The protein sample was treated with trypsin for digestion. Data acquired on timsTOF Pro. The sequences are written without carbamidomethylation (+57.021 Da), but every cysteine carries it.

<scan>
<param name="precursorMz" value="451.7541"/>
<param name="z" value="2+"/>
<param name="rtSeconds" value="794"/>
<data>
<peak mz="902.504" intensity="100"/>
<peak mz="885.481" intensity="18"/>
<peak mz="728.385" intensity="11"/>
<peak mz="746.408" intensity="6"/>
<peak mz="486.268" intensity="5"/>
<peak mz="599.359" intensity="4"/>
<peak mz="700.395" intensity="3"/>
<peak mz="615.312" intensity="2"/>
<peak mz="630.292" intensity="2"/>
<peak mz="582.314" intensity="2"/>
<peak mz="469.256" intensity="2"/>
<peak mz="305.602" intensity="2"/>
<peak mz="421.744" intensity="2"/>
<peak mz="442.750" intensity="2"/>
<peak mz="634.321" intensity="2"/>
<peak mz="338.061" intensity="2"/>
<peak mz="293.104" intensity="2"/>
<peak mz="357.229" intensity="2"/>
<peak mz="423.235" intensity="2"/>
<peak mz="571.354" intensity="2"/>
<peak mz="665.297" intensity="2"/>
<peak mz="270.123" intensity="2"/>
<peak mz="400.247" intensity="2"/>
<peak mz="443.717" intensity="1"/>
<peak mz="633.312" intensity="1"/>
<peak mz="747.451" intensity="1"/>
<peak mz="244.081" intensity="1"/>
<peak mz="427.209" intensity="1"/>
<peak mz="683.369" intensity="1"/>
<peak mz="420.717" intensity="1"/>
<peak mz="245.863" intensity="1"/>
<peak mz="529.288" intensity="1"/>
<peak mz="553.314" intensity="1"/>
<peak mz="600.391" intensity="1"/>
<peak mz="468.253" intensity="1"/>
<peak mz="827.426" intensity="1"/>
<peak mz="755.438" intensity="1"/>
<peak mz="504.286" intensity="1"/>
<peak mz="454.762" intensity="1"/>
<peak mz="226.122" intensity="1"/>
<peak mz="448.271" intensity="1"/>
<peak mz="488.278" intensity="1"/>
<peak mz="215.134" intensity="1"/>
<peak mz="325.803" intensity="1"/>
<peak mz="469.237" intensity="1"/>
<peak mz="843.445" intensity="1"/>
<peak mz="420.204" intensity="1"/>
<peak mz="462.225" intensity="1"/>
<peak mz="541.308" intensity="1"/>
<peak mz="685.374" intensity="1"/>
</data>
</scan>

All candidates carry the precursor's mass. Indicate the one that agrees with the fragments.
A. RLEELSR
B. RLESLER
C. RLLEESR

B, that is, RLESLER. Matched b and y ions per candidate: 4 for A, 6 for B and 3 for C.

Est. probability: 0.99
Peak labels: 902.504: precursor, 728.385: b6, 746.408: y6, 486.268: b4, 599.359: b5, 615.312: y5-H2O, 582.314: b5-NH3, 442.750: precursor-H2O^2+, 571.354: a5, 633.312: y5, 468.253: b4-H2O, 504.286: y4, 469.237: b4-NH3